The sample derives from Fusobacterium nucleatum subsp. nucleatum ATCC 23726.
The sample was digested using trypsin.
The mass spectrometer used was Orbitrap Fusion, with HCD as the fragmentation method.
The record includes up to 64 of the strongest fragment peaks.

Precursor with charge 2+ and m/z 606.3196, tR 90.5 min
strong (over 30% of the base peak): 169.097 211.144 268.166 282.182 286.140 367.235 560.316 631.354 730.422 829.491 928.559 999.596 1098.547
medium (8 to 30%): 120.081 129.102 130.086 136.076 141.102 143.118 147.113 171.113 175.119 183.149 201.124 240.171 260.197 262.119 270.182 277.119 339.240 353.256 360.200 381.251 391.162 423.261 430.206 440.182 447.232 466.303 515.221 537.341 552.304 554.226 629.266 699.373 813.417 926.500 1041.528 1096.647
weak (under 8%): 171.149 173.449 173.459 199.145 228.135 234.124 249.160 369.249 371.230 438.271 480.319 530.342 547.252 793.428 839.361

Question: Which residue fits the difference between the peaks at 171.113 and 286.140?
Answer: They sit 115.027 apart, and that matches aspartate (D) (residue mass 115.027).

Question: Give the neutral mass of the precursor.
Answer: 1210.625 Da, calculated as (m/z − 1.00728) × 2.

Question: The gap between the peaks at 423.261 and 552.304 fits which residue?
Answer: The spacing comes out at 129.043. That corresponds to glutamate (E), residue mass 129.043.

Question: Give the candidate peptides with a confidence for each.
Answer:
#1 IGDLNFEYIK (confident, 99%)

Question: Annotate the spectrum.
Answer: y1 = 147.11 | y2 = 260.20 | y3 = 423.26 | y4 = 552.30 | y5 = 699.37 | y6 = 813.42 | y7 = 926.50 | y8 = 1041.53 | y9 = 1098.55 | b2 = 171.11 | b3 = 286.14 | y1-H2O = 129.10 | y1-NH3 = 130.09 | a2 = 143.12 | imm(F) = 120.08 | imm(Y) = 136.08
Looks chimeric with: IPAVVVAISGGAR, 2+, precursor 605.37. Ions: y1 = 175.12 | b2 = 211.14 | b3 = 282.18 | y4 = 360.20 | b4 = 381.25 | y5 = 447.23 | b5 = 480.32 | y6 = 560.32 | y7 = 631.35 | y8 = 730.42 | y9 = 829.49 | y10 = 928.56 | y11 = 999.60 | y12 = 1096.65